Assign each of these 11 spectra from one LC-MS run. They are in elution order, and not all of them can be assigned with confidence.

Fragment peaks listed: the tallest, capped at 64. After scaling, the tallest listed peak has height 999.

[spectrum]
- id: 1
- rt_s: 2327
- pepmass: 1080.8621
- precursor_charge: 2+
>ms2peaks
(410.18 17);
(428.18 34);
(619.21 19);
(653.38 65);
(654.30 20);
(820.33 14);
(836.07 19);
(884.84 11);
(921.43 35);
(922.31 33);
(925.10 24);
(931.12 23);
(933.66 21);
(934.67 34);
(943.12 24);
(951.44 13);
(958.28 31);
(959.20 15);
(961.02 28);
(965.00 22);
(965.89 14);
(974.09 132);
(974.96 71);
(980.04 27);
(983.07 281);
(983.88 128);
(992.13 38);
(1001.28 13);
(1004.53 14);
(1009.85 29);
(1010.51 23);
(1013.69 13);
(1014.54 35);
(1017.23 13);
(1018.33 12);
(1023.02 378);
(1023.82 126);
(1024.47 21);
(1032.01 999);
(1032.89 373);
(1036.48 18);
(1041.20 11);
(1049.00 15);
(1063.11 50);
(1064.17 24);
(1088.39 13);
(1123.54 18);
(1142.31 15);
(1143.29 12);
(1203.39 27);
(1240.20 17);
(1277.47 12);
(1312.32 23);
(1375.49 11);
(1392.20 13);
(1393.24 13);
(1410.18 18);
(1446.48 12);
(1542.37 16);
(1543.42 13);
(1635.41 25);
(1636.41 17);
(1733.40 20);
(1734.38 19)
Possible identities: unknown

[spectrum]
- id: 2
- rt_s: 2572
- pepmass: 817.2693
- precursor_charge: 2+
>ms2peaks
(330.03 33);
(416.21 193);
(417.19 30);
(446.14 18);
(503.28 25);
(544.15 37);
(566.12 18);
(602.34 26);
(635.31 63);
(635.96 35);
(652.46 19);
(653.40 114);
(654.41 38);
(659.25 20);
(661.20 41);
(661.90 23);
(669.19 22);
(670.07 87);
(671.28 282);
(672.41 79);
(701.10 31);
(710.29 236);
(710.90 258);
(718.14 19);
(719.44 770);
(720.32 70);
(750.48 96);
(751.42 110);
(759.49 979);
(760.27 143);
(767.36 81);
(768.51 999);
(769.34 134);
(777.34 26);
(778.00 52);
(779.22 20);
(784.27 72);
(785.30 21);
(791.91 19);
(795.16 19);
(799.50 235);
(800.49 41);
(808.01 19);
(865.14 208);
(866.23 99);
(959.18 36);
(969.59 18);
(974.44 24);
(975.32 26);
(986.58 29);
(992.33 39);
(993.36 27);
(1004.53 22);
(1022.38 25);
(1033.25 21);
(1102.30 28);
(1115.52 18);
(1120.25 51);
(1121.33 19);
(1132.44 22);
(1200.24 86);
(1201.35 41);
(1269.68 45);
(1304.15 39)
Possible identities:
#1 S[Phospho]GYSS[Phospho]PGSPGT[Phospho]PGSR | 0.20
#2 SGYS[Phospho]S[Phospho]PGSPGT[Phospho]PGSR | 0.15
#3 S[Phospho]GYS[Phospho]SPGSPGT[Phospho]PGSR | 0.10
#4 SGYSS[Phospho]PGS[Phospho]PGT[Phospho]PGSR | 0.05
Same sequence; the site is what is uncertain.
Peaks accounted for (best match): 768.51 (prec-H3PO4++); 865.14 (b8-H2O+); 416.21 (y4+); 653.40 (y7-H3PO4+); 751.42 (y7+); 866.23 (b8-H2O+ M+1); 1200.24 (b11-H2O+); 1120.25 (b11-H3PO4+); 1201.35 (b11-H2O+ M+1); 992.33 (y10+); 544.15 (b5-H3PO4+); 417.19 (y4+ M+1); 993.36 (y10+ M+1); 975.32 (y10-NH3+); 974.44 (y10-H2O+); 1121.33 (b11-H3PO4+ M+1)

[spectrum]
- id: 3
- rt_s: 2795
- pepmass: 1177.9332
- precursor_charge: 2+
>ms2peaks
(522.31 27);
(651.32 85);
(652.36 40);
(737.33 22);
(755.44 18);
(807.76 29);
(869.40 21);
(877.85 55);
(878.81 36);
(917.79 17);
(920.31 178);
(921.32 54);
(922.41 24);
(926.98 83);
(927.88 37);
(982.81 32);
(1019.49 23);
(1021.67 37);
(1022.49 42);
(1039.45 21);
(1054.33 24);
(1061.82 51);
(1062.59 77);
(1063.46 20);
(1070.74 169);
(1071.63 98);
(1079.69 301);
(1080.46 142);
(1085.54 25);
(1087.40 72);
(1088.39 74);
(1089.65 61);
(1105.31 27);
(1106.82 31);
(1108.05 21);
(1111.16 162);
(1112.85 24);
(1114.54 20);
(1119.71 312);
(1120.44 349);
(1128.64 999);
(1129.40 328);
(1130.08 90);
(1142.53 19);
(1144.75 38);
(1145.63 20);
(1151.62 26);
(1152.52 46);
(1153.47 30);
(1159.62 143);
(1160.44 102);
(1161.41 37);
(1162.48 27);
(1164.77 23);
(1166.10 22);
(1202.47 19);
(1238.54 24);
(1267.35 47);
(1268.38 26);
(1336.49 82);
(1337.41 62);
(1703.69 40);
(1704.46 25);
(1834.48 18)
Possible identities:
#1 DVGTEPRS[Phospho]DDDS[Phospho]PGDESYPR with an M+1 precursor | 0.90
#2 DVGT[Phospho]EPRSDDDS[Phospho]PGDESYPR with an M+1 precursor | 0.05
Same sequence; the site is what is uncertain.
Mods: phosphorylation on S8 and phosphorylation on S12; Chemical formula: C88H134N26O46P2; Bonds covered: 8 of 19; Taxon: Mus musculus
Peaks accounted for (best match): 1128.64 (prec-H3PO4++); 1119.71 (y19++); 920.31 (y8+); 1070.74 (y18++ or y19-H3PO4++); 1111.16 (y19-H2O++); 651.32 (y5+); 926.98 (y15++); 1336.49 (b12-H3PO4+); 1087.40 (y9+); 1337.41 (b12-H3PO4+ M+1); 877.85 (y15-H3PO4++); 921.32 (y8+ M+1); 1267.35 (b11+); 1152.52 (b10+); 652.36 (y5+ M+1); 1703.69 (b15+); 1153.47 (b10+ M+1); 522.31 (y4+); 1268.38 (b11+ M+1); 1054.33 (b10-H3PO4+); 1019.49 (b9-H2O+); 737.33 (b7-H2O+); 1202.47 (y10+); 1834.48 (y15-H2O+); 755.44 (b7+)

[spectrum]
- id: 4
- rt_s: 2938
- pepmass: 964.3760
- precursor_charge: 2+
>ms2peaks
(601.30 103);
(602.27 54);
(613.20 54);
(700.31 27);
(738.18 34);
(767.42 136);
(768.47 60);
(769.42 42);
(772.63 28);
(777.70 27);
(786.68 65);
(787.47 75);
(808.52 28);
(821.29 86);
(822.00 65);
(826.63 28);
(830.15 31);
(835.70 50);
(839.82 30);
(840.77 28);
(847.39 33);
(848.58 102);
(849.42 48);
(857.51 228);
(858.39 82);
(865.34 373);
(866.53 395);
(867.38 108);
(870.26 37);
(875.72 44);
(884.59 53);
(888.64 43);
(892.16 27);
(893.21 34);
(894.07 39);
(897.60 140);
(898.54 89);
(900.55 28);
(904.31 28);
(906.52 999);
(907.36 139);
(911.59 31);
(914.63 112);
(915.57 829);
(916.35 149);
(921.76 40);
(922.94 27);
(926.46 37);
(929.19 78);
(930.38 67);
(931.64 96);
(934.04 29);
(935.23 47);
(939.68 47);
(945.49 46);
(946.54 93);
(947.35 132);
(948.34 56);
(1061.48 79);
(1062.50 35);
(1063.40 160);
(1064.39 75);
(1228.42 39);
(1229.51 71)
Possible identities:
#1 TSS[Phospho]KESS[Phospho]PVPS[Phospho]PTLDR | 0.70
#2 TSSKES[Phospho]S[Phospho]PVPS[Phospho]PTLDR | 0.10
#3 TS[Phospho]SKESS[Phospho]PVPS[Phospho]PTLDR | 0.10
Same sequence; the site is what is uncertain.
Taxon: Mus musculus
Peaks accounted for (best match): 915.57 (prec-H3PO4++); 866.53 (y8-H3PO4+); 865.34 (y7+); 1063.40 (b9+); 767.42 (y7-H3PO4+); 947.35 (y8-NH3+ or b8-NH3+); 867.38 (y8-H3PO4+ M+1); 601.30 (y5+); 821.29 (y14-H3PO4++); 1061.48 (y9+); 1064.39 (b9+ M+1); 1229.51 (b11-H3PO4+); 768.47 (y7-H3PO4+ M+1); 602.27 (b6-H3PO4+); 613.20 (b5+); 1228.42 (y10+); 847.39 (y7-H2O+); 700.31 (b6+)

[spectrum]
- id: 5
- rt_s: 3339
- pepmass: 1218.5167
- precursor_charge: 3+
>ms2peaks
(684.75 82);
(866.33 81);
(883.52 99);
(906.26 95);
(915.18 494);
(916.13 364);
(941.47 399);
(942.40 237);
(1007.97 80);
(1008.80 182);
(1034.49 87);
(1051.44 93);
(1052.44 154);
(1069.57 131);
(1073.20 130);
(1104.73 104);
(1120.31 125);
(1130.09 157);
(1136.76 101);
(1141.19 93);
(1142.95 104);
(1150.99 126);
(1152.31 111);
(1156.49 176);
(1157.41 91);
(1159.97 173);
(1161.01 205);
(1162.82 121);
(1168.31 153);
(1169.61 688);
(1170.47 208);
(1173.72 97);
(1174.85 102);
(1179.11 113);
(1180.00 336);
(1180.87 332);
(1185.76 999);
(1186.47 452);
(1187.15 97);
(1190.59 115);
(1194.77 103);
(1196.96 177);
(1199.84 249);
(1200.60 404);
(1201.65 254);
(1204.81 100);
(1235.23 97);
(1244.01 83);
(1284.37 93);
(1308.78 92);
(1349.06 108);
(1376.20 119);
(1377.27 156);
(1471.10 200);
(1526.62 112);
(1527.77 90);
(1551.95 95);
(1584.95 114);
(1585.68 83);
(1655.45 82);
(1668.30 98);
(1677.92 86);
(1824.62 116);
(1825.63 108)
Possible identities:
#1 GQNGEDLSTGGAS[Phospho]PSAEGEPM[Oxidation]SESLVQPGHDSEATK with an M+1 precursor | 0.60
#2 GQN[Deamidated]GEDLSTGGAS[Phospho]PSAEGEPM[Oxidation]SESLVQPGHDSEATK | 0.15
#3 GQNGEDLS[Phospho]TGGASPSAEGEPM[Oxidation]SESLVQPGHDSEATK with an M+1 precursor | 0.05
Peaks accounted for (best match): 1185.76 (prec-H3PO4+++); 915.18 (y17++); 1186.47 (b24++); 941.47 (y9+); 942.40 (y9+ M+1); 1156.49 (b13-H3PO4+); 1052.44 (y10-NH3+); 1069.57 (y10+); 1376.20 (y27++); 1824.62 (b19+); 1584.95 (y15+); 1526.62 (y30++); 1825.63 (b19+ M+1); 1051.44 (y10-H2O+); 1157.41 (b13-H3PO4+ M+1); 1007.97 (y19++)

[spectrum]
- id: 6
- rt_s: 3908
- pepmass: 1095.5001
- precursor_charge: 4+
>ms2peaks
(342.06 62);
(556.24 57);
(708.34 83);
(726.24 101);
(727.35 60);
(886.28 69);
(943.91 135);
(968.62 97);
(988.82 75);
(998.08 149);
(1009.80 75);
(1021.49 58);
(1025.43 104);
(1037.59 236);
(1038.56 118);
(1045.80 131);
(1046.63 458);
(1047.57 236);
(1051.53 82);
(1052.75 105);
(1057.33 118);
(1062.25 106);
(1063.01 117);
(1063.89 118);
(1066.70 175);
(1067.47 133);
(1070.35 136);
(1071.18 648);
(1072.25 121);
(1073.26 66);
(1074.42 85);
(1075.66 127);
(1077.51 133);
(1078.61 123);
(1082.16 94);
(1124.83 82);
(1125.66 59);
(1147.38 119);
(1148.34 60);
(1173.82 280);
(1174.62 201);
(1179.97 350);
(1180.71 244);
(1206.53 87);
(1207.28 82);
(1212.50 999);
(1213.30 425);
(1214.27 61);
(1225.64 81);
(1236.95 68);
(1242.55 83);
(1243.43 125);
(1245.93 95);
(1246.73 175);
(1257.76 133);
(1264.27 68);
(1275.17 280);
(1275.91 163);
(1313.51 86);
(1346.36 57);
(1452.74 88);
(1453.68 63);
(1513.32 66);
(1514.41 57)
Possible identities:
#1 TPEDISTPPEGTKPC[Carbamidomethyl]LQTPVTSERGS[Phospho]PIVQEPEEAS[Phospho]EPK with an M+1 precursor | 0.45
#2 TPEDISTPPEGTKPC[Carbamidomethyl]LQTPVTS[Phospho]ERGSPIVQEPEEAS[Phospho]EPK with an M+1 precursor | 0.10
Same sequence; the site is what is uncertain.
Peaks accounted for (best match): 1212.50 (y32+++); 1071.18 (prec-H3PO4++++); 1179.97 (y31+++); 1275.17 (y34+++); 1052.75 (b29+++); 1025.43 (b19++); 726.24 (b7-H2O+ or b14++); 1206.53 (y10-NH3+ or y32-H2O+++); 1225.64 (b12+); 1264.27 (y22++); 1513.32 (y26++); 1021.49 (y17++); 1346.36 (b37-H3PO4+++); 556.24 (b5+)

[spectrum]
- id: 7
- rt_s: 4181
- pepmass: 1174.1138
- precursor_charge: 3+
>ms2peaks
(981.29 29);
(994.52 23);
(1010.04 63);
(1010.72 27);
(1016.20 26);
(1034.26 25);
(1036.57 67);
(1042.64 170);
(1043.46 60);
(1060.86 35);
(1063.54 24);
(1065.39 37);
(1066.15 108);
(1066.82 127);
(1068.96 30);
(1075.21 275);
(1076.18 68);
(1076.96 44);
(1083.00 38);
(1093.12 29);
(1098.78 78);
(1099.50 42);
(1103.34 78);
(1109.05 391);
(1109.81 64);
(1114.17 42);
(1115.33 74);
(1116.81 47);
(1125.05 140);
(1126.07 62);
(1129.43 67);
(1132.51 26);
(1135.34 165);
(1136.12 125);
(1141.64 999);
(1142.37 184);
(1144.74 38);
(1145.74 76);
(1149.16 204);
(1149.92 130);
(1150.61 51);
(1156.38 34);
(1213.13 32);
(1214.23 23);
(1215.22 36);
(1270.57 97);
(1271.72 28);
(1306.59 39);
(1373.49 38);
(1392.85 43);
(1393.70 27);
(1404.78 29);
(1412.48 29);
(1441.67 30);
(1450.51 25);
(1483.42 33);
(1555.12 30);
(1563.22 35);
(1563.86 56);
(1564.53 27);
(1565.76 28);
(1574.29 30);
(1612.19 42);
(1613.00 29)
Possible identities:
#1 LLAPEDVKQS[Phospho]PDEFC[Carbamidomethyl]HSDFEDAS[Phospho]QGS[Phospho]DTR | 0.40
#2 LLAPEDVKQS[Phospho]PDEFC[Carbamidomethyl]HSDFEDASQGS[Phospho]DT[Phospho]R | 0.15
#3 LLAPEDVKQS[Phospho]PDEFC[Carbamidomethyl]HSDFEDAS[Phospho]QGSDT[Phospho]R | 0.15
#4 LLAPEDVKQSPDEFC[Carbamidomethyl]HS[Phospho]DFEDAS[Phospho]QGS[Phospho]DTR | 0.05
Same sequence; the site is what is uncertain.
Peaks accounted for (best match): 1141.64 (prec-H3PO4+++); 1075.21 (b18++ or y26+++); 1042.64 (y26-H3PO4+++ or y25+++); 1270.57 (b21++); 1099.50 (b19-H3PO4++); 981.29 (y8+); 1063.54 (b10-H3PO4+); 994.52 (b9+)

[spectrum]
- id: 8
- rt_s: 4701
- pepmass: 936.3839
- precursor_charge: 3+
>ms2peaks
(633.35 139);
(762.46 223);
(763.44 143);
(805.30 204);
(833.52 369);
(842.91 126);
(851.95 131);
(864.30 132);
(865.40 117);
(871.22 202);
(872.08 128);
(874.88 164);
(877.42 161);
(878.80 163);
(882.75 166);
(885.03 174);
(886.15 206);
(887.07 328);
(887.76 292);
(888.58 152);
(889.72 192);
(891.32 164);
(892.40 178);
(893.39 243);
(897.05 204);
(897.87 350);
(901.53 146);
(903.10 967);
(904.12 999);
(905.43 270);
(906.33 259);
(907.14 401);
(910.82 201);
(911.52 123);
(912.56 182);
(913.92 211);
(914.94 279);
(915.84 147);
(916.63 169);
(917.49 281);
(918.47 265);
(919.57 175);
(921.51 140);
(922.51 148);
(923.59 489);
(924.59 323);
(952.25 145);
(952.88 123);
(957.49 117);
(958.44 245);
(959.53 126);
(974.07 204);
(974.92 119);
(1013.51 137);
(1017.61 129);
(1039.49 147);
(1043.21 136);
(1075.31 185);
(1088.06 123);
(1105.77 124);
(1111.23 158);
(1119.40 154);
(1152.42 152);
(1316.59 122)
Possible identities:
#1 TDRT[Phospho]PAT[Phospho]PDDDLDESLAAEESELR with an M+1 precursor | 0.50
#2 T[Phospho]DRT[Phospho]PATPDDDLDESLAAEESELR with an M+1 precursor | 0.20
#3 T[Phospho]DRTPAT[Phospho]PDDDLDESLAAEESELR with an M+1 precursor | 0.10
Same sequence; the site is what is uncertain.
Peaks accounted for (best match): 833.52 (y7+); 762.46 (y6+); 974.07 (b18-H3PO4++); 805.30 (b7-H3PO4+); 952.25 (y17++ or b16++); 763.44 (y6+ M+1); 633.35 (y5+); 1043.21 (y18++); 851.95 (b14++); 1017.61 (y9+); 1316.59 (b23++)

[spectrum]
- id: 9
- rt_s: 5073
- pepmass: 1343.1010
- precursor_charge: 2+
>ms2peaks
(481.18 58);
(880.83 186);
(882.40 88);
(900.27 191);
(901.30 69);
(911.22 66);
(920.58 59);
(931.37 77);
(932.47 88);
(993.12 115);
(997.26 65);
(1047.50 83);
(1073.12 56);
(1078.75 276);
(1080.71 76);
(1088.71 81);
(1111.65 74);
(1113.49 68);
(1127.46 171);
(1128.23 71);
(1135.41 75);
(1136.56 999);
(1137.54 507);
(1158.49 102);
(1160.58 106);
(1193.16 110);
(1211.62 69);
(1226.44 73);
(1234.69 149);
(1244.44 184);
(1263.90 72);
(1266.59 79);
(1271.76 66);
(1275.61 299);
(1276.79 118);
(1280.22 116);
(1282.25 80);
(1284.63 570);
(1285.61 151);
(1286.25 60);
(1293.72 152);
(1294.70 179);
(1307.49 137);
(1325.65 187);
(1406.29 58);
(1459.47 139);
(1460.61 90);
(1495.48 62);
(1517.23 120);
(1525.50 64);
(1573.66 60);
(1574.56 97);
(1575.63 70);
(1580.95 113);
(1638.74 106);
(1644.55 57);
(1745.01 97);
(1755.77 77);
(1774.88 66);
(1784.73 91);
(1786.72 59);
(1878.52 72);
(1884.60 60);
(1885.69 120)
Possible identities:
#1 EGLLPASDQEAGGPSDIFSSSS[Phospho]PLDK with an M+1 precursor | 0.60
#2 EGLLPASDQEAGGPSDIFSSS[Phospho]SPLDK with an M+1 precursor | 0.15
#3 EGLLPASDQEAGGPSDIFSS[Phospho]SSPLDK with an M+1 precursor | 0.10
#4 EGLLPASDQEAGGPSDIFS[Phospho]SSSPLDK with an M+1 precursor | 0.05
Same sequence; the site is what is uncertain.
Taxon: Mus musculus
Peaks accounted for (best match): 1136.56 (y22++); 1275.61 (y11+); 900.27 (y8+); 1294.70 (a14+); 1127.46 (y22-H2O++); 1293.72 (prec-H3PO4++); 1459.47 (y13+); 1276.79 (y11+ M+1); 1193.16 (y23++); 1160.58 (y10+); 1784.73 (b18+); 1460.61 (y13+ M+1); 882.40 (y8-H2O+); 1047.50 (y9+); 1755.77 (y17-H2O+); 1111.65 (b11+); 901.30 (y8+ M+1); 911.22 (b9+); 1573.66 (y15+); 1644.55 (y16+)

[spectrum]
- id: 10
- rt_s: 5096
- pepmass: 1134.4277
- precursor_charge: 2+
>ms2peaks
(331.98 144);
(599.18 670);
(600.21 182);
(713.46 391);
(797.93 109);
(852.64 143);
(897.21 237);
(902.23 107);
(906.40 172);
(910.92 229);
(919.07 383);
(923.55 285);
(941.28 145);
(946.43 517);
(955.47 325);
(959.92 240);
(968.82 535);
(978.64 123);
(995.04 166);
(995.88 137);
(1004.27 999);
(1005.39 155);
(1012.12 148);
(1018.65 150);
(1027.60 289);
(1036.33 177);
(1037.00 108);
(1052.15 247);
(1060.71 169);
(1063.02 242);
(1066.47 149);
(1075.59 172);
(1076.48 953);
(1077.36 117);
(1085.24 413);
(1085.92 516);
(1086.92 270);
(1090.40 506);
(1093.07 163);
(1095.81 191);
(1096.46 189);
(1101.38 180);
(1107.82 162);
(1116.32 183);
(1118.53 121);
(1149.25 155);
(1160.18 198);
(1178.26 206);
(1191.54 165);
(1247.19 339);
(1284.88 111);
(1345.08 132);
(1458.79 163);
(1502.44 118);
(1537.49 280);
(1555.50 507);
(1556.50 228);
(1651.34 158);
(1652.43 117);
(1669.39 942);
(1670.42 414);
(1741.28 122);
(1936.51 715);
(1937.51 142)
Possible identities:
#1 EAAGGNDS[Phospho]S[Phospho]GATS[Phospho]PINPAVALE | 0.75
Peaks accounted for: 1669.39 (b16+); 1936.51 (b19+); 599.18 (y6+); 1085.92 (prec-H3PO4++); 1555.50 (y15-H3PO4+ or b15+); 1090.40 (y10+); 1670.42 (b16+ M+1); 713.46 (y7+); 1247.19 (b13-H3PO4+); 923.55 (y9+); 1537.49 (b15-H2O+); 1178.26 (b12+); 1160.18 (b12-H2O+); 600.21 (y6+ M+1); 906.40 (y9-NH3+); 1191.54 (y11+); 1651.34 (b16-H2O+); 331.98 (y3+); 1937.51 (b19+ M+1); 1345.08 (b13+)

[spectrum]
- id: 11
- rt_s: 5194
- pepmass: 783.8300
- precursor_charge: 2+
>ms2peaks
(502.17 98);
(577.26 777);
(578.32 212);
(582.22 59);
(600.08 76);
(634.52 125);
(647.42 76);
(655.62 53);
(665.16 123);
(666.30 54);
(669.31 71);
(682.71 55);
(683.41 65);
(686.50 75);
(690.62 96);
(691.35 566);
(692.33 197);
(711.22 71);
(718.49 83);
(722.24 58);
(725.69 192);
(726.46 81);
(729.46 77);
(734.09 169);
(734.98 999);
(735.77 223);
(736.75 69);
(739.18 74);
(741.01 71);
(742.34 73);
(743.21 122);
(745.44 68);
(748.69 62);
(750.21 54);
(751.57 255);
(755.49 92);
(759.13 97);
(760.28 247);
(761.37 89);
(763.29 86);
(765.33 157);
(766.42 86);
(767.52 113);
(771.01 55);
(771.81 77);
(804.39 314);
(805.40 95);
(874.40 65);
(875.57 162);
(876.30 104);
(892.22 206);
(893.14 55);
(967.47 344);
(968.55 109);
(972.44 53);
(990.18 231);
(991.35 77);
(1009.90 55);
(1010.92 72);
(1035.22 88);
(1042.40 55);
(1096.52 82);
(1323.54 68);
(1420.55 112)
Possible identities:
#1 SN[Deamidated]ST[Phospho]EYLNPWFK | 0.80
Peaks accounted for: 734.98 (prec-H3PO4++); 577.26 (y4+); 691.35 (y5+); 967.47 (y7+); 804.39 (y6+); 990.18 (b8+); 578.32 (y4+ M+1); 692.33 (y5+ M+1); 665.16 (b6-H3PO4+); 1420.55 (b11+); 968.55 (y7+ M+1); 876.30 (b7+); 502.17 (b5-H3PO4+); 805.40 (y6+ M+1); 763.29 (b6+); 1096.52 (y8+); 991.35 (b8+ M+1); 600.08 (b5+); 582.22 (b5-H2O+); 682.71 (y10++); 666.30 (b6-H3PO4+ M+1); 972.44 (b8-H2O+)

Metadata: The specimen is from Mus musculus. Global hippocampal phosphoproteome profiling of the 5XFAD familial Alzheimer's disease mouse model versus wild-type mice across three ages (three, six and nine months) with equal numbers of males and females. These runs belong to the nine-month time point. Hippocampus lysed in 2% SDS with protease/phosphatase inhibitors, FASP digestion with LysC/trypsin, C18 desalting, TiO2 phosphopeptide enrichment; 300 ng injected, randomized; NanoAcquity UPLC with Orbitrap Elite LC-MS/MS. Sample details: material: hippocampus; time: 9 months of age; extract: TiO2-enriched phosphopeptides. Digestion: trypsin. The spectra come from LTQ Orbitrap Elite, and fragmentation was by CID. Fragment tolerance: 0.5 m/z.